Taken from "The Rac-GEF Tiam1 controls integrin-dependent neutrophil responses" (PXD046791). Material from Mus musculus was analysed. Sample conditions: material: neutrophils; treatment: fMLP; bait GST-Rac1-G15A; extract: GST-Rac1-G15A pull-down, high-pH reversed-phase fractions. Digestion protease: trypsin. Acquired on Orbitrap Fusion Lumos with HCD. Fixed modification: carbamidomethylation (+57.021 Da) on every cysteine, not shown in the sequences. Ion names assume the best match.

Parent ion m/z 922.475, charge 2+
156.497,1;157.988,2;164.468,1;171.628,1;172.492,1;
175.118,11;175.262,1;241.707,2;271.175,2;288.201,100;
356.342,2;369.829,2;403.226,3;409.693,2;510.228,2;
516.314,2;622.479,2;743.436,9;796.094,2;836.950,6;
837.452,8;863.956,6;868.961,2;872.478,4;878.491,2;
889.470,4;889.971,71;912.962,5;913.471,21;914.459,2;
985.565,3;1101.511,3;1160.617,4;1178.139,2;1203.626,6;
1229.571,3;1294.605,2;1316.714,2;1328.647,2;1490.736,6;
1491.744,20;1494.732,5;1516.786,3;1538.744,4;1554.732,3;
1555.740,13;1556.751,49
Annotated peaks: y1 175.118 | y2 288.201 | y3 403.226 | y4 516.314 | y7 743.436 | y8 872.478 | y9 985.565 | y11 1203.626 | y12 1316.714 | y14 1516.786 | y15^2 836.950 | b9 1101.511 | b11 1229.571 | b12 1328.647 | b14 1556.751 | y2-17 271.175 | b4-18 510.228 | b14-18 1538.744 | p-18^2 913.471 | y15^2 M+1 837.452
Top hit: (+42.01)-ERAEISMLEGAVLDIR
Assignment confidence: 85%
Intensity explained: 60%
Backbone bonds with an ion: 12 of 15
From protein: Glutathione S-transferase class-mu 26 kDa isozyme (P08515)
Position in protein: 88-103
Organism: Schistosoma japonicum
Precursor neutral mass: 1842.935 Da
Order not fixed by the main ion series: A3-E4, S6-M7, G10-A11